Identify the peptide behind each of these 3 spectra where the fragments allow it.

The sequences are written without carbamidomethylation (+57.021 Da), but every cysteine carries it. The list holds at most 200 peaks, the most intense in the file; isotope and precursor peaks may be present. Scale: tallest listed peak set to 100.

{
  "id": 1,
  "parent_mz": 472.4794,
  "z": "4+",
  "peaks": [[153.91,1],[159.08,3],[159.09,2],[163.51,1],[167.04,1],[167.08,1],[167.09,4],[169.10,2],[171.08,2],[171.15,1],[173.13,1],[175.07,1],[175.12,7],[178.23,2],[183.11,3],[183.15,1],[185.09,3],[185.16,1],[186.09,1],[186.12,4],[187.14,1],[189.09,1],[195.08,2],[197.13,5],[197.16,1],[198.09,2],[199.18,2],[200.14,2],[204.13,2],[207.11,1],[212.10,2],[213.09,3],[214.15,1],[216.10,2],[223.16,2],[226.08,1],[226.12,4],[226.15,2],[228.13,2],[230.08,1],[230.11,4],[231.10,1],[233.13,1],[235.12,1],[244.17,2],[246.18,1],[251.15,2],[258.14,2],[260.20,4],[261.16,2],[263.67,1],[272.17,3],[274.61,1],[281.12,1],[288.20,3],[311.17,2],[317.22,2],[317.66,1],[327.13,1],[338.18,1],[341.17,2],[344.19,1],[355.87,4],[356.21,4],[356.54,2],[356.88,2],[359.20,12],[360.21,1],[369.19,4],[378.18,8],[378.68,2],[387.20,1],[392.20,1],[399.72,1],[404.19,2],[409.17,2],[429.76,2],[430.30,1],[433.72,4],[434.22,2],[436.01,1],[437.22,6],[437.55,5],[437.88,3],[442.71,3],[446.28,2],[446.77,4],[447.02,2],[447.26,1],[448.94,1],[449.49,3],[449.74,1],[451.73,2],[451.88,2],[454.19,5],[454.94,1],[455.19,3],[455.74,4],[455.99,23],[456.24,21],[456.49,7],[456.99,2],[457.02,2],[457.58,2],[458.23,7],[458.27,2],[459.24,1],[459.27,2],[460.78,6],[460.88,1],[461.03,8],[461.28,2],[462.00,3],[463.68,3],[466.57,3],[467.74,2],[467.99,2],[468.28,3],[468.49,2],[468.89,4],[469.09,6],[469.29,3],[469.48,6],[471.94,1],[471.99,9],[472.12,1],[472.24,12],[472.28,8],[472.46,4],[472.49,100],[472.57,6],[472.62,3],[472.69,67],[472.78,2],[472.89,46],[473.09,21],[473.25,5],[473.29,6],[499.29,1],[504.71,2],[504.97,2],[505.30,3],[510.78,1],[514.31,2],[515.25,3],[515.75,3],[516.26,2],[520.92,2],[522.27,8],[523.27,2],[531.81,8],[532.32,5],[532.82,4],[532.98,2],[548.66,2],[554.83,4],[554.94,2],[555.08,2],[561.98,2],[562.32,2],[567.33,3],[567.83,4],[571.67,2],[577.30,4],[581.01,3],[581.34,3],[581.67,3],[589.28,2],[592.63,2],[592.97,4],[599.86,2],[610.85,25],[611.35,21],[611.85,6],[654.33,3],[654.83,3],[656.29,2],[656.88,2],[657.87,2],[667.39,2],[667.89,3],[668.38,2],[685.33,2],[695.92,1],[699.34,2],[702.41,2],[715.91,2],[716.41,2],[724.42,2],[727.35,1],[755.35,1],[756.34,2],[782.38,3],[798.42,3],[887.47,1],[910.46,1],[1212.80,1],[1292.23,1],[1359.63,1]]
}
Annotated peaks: none made
Likeliest peptide: not identified

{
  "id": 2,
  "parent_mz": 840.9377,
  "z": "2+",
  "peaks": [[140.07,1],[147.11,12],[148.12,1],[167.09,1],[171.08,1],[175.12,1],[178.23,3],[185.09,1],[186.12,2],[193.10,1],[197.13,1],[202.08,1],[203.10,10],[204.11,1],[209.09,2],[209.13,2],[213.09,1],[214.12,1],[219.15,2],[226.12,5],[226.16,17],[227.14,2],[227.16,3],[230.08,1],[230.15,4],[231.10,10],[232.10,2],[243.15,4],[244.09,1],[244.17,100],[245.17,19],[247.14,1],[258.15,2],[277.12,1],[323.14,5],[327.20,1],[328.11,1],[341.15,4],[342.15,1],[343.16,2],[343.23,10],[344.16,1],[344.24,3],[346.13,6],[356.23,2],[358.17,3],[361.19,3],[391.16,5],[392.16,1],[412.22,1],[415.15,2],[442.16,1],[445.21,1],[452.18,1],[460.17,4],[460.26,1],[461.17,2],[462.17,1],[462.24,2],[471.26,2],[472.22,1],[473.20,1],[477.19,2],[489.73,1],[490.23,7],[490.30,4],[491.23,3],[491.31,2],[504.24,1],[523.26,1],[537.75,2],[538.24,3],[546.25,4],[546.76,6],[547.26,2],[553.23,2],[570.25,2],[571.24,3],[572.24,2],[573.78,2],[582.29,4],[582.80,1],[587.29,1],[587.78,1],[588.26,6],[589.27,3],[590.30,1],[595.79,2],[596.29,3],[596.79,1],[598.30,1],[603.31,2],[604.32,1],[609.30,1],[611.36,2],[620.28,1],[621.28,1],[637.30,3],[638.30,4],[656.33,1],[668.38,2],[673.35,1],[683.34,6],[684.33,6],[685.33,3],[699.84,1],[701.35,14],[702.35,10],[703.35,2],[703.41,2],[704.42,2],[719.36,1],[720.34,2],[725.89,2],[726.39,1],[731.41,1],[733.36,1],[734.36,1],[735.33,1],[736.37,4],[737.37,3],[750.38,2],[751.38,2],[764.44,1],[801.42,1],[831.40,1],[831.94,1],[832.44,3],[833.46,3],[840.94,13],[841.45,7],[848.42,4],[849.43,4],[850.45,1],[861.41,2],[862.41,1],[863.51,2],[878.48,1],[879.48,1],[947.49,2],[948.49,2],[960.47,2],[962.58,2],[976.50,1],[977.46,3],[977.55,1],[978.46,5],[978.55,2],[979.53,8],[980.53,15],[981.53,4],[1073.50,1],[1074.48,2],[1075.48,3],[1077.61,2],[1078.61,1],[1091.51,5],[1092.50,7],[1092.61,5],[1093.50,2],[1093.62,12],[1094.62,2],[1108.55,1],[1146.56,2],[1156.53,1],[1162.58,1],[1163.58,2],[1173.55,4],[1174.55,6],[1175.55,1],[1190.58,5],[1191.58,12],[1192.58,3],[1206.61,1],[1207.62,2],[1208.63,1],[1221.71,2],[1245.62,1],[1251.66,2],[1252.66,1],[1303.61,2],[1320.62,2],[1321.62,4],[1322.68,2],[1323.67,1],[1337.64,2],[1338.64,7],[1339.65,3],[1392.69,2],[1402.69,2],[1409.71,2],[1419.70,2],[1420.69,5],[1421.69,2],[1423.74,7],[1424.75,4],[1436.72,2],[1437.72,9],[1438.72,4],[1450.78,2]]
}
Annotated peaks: 147.11 -> y1, 460.17 -> y4, 588.26 -> y6, 701.35 -> y7, 1321.62 -> y12, 244.17 -> b2, 979.53 -> b8, 1092.50 -> b9, 1420.69 -> b13, 243.15 -> y2-NH3, 570.25 -> y6-H2O, 571.24 -> y6-NH3, 683.34 -> y7-H2O, 1077.61 -> y10-NH3, 1338.64 -> y13-H3PO4, 226.16 -> b2-H2O, 341.15 -> b3-H2O, 1074.48 -> b9-H2O, 1075.48 -> b9-NH3, 1078.61 -> y10-NH3+i, 1339.65 -> y13-H3PO4+i, 1421.69 -> b13+i
Likeliest peptide: N[Deamidated]KDVQIVT[Phospho]IGASIIK picked at isotope +1
Chance of being right: 0.50
Runners-up: NKDVQ[Deamidated]IVT[Phospho]IGASIIK picked at isotope +1, probability 0.25; N[Deamidated]KDVQ[Deamidated]IVT[Phospho]IGASIIK, probability 0.10
Either deamidation, or the instrument picked a heavier isotope.

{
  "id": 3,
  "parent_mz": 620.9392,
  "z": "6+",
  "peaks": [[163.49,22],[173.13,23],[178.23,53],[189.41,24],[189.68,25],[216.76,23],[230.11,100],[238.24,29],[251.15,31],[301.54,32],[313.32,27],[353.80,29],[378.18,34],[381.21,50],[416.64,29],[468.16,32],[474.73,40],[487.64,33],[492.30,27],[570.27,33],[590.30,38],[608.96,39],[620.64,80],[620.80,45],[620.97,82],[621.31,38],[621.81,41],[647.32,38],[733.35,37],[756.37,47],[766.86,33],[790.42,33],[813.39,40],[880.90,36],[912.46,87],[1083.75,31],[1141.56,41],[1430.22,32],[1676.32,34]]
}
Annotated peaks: none made
Likeliest peptide: no reliable match

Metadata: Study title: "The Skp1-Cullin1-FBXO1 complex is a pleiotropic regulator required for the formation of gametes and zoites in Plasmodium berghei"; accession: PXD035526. Biological source: Plasmodium berghei anka. Fragments were measured at unit resolution, so match them within 0.5 m/z.